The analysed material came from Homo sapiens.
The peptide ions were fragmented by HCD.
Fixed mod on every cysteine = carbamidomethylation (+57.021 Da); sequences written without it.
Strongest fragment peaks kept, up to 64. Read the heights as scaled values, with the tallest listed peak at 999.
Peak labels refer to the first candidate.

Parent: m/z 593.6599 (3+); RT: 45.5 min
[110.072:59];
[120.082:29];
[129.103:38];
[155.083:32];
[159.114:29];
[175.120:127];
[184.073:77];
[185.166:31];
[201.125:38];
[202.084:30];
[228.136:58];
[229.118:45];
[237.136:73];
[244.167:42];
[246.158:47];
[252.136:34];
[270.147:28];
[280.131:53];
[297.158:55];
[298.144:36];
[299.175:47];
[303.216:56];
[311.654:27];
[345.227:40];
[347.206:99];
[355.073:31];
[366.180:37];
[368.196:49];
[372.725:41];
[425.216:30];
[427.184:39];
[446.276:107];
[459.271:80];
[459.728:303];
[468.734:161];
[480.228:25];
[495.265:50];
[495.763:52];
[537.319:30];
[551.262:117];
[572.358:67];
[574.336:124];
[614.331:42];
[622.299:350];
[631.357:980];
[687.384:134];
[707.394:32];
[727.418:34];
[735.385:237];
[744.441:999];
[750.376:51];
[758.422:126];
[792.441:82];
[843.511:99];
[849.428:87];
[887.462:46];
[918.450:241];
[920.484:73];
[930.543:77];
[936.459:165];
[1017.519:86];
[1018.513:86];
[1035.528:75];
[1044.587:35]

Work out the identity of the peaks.
imm H 110.072
y1 175.120
internal NS-18 184.073
internal VT 201.125
internal NS 202.084
internal LN 228.136
b2 237.136
y2 246.158
internal ALN 299.175
b6(2+) 311.654
y3 347.206
b3 366.180
b7(2+) 368.196
y7(2+) 372.725
b8(2+) 425.216
y4 446.276
b9-18(2+) 459.728
b9(2+) 468.734
b4 480.228
b5 551.262
y5 574.336
y6-17 614.331
b6 622.299
y6 631.357
y14(2+) 707.394
y7-17 727.418
b7 735.385
y7 744.441
y8 843.511
b8 849.428
b9-18 918.450
y9 930.543
b9 936.459
b10-18 1017.519
b10-17 1018.513
b10 1035.528
y10 1044.587

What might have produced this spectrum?
VHENAALNSVIGQVTAR
How sure: very high

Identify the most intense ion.
Ion y7 is the peak at m/z 744.441: the last 7 residues (IGQVTAR), charge 1+.

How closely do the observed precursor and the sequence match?
The mass error is +8.1 ppm, as the calculated m/z is 593.6551.

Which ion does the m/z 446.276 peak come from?
Ion: y4. m/z: 446.276. Corresponds to the last 4 residues (VTAR), charge 1+.